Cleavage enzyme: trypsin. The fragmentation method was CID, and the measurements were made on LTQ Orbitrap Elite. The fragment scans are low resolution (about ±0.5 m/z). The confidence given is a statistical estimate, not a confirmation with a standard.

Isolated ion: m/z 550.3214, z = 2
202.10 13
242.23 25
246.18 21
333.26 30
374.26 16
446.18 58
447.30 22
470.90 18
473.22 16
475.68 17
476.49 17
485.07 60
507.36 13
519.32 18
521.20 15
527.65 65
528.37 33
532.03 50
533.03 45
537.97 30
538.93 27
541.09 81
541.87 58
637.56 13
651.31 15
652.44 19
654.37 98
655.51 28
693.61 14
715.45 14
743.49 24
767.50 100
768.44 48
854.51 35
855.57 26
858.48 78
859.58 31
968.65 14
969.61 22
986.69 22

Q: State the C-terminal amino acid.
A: That is leucine or isoleucine (L/I).

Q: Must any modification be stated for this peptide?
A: The answer is no.

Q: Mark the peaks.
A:
242.23  b2
246.18  y2
333.26  y3
446.18  y4
447.30  y4 isotope
485.07  b9++ or y9-H2O++
541.09  prec-H2O++
654.37  b6
655.51  b6 isotope
743.49  y7
767.50  b7
768.44  b7 isotope
854.51  b8
858.48  y8
859.58  y8 isotope
968.65  b9
969.61  y9-NH3
986.69  y9

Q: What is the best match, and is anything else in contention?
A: IKDPSILSNL (confidence 0.99)